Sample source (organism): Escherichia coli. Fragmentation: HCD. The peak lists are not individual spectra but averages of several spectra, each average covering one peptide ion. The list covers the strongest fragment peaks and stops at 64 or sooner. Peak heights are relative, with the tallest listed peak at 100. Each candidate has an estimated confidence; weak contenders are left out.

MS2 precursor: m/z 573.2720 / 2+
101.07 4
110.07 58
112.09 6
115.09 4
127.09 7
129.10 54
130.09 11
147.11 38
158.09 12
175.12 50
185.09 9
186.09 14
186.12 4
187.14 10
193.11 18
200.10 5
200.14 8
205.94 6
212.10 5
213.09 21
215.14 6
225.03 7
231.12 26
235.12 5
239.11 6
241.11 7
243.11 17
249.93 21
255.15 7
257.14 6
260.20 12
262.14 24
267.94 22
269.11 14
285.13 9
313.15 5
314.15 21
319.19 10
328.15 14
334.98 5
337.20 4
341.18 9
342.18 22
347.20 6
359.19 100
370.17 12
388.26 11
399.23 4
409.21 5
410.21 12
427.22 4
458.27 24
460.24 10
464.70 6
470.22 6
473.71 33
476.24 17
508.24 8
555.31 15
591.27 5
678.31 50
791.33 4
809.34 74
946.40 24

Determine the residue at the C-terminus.
The residue is arginine (R).

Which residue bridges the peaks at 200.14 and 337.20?
The peaks are 137.06 apart, matching histidine (H) with residue mass 137.06.

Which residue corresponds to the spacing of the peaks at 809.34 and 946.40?
The interval measures 137.06 and matches histidine (H), residue mass 137.06.

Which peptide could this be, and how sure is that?
AKHMSDETAR
Match probability: 99%

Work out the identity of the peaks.
y1 175.12, y3 347.20, y4 476.24, y5 591.27, y6 678.31, y7 809.34, y8 946.40, y8(2+) 473.71, b2 200.14, b3 337.20, y1-NH3 158.09, y7-H2O 791.33, y8-H2O(2+) 464.70, b3-H2O 319.19, Imm-H 110.07, Imm-R-NH3 112.09

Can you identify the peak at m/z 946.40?
m/z 946.40 is y8: the last 8 residues (HMSDETAR), charge 1+.

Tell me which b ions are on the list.
b2 and b3.

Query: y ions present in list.
y1, y3, y4, y5, y6, y7 and y8.